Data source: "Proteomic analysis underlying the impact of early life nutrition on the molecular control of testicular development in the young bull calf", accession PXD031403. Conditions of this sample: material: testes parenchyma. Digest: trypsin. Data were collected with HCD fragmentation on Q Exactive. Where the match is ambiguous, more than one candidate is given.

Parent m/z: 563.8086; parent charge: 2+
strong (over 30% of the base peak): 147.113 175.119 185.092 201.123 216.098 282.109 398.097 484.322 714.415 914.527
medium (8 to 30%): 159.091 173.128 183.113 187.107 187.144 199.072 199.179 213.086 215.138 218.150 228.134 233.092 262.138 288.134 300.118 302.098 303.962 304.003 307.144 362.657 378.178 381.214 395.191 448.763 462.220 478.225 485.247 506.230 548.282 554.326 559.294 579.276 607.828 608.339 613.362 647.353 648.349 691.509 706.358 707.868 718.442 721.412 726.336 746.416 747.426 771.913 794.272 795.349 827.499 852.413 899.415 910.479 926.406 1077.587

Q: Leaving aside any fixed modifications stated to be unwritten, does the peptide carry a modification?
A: No reportable modification.

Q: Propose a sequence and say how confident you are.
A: DPSLTEPVIR, probability 0.99

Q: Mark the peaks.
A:
y1+: 175.119
y4+: 484.322
y5+: 613.362
y6+: 714.415
y7+: 827.499
y8+: 914.527
b2+: 213.086
b3+: 300.118
y8-H2O++: 448.763
b3-H2O+: 282.109
b4-H2O+: 395.191
a2+: 185.092

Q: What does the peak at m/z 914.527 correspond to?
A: The ion at m/z 914.527 is y8+, corresponding to the last 8 residues (SLTEPVIR), charge 1+.